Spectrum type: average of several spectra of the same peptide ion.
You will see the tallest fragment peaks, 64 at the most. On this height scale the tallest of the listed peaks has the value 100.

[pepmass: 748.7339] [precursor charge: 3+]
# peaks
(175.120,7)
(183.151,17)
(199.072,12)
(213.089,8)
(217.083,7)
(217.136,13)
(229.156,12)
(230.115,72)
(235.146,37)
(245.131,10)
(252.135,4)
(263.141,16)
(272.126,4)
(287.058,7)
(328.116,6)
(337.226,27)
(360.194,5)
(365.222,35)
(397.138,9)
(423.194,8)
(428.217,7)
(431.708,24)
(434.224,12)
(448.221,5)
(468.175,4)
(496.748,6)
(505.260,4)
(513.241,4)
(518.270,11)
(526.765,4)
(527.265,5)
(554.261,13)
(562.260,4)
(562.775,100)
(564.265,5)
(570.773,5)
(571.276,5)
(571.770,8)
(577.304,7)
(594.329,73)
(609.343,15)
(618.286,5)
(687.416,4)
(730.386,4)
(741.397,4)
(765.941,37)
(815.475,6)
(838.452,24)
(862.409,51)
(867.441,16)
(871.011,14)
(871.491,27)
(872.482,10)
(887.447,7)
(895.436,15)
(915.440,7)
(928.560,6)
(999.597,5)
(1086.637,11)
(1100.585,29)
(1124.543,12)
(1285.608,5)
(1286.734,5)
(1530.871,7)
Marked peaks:
175.120: y1
687.416: y6
815.475: y7
928.560: y8
999.597: y9
1086.637: y10
1286.734: y12
1530.871: y14
765.941: y14++
871.011: y16++
217.083: b2
199.072: b2-H2O
328.116: b3-H2O
Likeliest peptide: ESESAPLPFSLSALQIEAAKR
ID confidence: strong
Share of listed intensity explained: 13%; Backbone bonds with an ion: 10 of 20; Protein: DNA topoisomerase 3 (topB, P14294); Protein's organism: Escherichia coli; Residues the ladder does not order: E1-S2, E3-A5, P6-L7, P8-F9, S10-L11, I16-K20

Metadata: The sample derives from Escherichia coli. Fragmentation | HCD.